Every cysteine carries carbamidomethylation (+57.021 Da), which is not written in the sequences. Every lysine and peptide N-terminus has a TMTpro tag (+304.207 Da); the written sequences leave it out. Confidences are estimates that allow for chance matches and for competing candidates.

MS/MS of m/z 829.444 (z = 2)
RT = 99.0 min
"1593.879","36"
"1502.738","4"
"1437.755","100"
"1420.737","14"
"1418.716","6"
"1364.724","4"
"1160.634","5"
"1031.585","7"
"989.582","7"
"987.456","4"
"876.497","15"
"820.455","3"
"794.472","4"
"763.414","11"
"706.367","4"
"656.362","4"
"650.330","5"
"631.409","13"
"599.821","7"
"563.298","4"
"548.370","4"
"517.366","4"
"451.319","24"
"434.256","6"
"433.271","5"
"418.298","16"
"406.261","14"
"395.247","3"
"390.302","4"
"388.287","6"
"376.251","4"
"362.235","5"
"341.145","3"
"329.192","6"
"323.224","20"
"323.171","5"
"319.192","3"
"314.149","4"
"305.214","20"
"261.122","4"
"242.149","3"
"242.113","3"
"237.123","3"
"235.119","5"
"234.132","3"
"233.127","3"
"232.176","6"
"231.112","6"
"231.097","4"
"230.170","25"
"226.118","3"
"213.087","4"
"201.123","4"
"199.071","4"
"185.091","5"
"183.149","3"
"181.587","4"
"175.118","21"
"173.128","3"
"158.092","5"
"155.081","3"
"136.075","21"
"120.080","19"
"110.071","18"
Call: EESLLLFEAM(+15.99)R
Chance of being right: 99%
Mods: oxidation on M10 | Elemental formula: C67[13C]7H121N15[15N]2O23S | Theoretical neutral mass: 1656.8717 Da | Explained intensity: 24% | Backbone bonds with an ion: 7 of 10 | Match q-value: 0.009 | Protein: Glutamine--tRNA ligase (Qars1, Q8BML9) | Location: 381-391 | Organism: Mus musculus | Observed mass: 1656.873 Da | Order taken from the database: F7-M10
Labelled peaks: F immonium at 120.080 | y1-NH3 at 158.092 | y1 at 175.118 | tag ion at 305.214 | y3-CH4SO at 329.192 | a1 at 406.261 | b1 at 434.256 | b2 at 563.298 | b3 at 650.330 | b4 at 763.414 | b5 at 876.497 | b6 at 989.582 | y9-CH4SO at 1031.585 | y10-CH4SO at 1160.634

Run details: The sample under study is from Mus musculus. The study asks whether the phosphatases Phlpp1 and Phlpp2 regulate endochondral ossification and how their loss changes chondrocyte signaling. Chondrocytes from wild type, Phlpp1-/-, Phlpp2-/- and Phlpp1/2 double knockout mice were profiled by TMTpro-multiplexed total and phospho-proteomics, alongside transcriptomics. Sample details: material: chondrocytes; extract: total protein (unenriched); fraction: 10. The sample was digested using trypsin. Recorded on Orbitrap Fusion Lumos.